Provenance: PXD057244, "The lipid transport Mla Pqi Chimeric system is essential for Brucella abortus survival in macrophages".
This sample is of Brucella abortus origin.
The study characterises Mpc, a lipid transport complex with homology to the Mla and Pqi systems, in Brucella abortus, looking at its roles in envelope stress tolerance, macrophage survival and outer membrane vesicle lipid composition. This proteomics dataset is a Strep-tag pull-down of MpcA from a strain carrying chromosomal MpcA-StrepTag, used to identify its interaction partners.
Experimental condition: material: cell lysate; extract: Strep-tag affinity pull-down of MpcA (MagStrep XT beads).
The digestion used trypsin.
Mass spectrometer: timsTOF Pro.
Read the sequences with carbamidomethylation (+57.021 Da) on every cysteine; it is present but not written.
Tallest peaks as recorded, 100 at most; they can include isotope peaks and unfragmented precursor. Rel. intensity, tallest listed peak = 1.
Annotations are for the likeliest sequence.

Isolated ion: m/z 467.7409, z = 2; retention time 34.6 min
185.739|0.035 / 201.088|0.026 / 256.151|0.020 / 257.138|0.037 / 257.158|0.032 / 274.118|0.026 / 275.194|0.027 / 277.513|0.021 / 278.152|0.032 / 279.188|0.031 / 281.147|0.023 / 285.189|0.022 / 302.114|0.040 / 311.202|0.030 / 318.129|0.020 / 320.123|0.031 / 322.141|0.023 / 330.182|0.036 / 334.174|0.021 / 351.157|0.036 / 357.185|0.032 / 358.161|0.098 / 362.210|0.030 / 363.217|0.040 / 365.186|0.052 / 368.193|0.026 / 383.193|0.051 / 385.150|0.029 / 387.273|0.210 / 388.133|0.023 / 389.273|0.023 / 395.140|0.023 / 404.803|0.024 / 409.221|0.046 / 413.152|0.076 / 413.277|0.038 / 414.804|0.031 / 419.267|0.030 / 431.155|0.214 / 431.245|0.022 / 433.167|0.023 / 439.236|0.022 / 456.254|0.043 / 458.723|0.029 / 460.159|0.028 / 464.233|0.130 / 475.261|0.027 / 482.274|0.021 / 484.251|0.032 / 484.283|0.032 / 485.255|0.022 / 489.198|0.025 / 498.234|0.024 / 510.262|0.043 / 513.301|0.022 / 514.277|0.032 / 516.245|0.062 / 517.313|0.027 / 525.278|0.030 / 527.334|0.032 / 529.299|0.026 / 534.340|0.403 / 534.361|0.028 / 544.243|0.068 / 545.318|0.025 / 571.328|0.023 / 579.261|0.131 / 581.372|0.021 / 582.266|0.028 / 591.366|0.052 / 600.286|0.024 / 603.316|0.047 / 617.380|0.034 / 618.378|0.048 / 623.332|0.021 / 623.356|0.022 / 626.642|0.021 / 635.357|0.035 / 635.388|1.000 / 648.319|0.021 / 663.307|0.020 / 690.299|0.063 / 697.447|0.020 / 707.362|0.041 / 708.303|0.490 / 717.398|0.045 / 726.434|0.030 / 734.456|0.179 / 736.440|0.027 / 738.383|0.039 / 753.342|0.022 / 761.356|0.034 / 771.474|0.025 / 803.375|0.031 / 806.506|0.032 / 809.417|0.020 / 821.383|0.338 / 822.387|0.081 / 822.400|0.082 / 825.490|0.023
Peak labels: 278.152 y2, 464.233 y3, 579.261 y4, 708.303 y5, 821.383 y6, 690.299 y5-H2O, 803.375 y6-H2O, 358.161 int. LED, 431.155 int. EDW, 544.243 int. LEDW, 822.387 y6 isotope
Suggested sequence: ILEDWMK 99%
Calculated monoisotopic mass: 933.4630 Da; Intensity explained: 27%; Protein's organism: Brucella abortus; Neutral mass: 933.467 Da
Probable co-eluting peptide: EAVTFLVR/2 at m/z 467.77, with 201.088 b2, 387.273 y3, 534.340 y4, 635.388 y5, 734.456 y6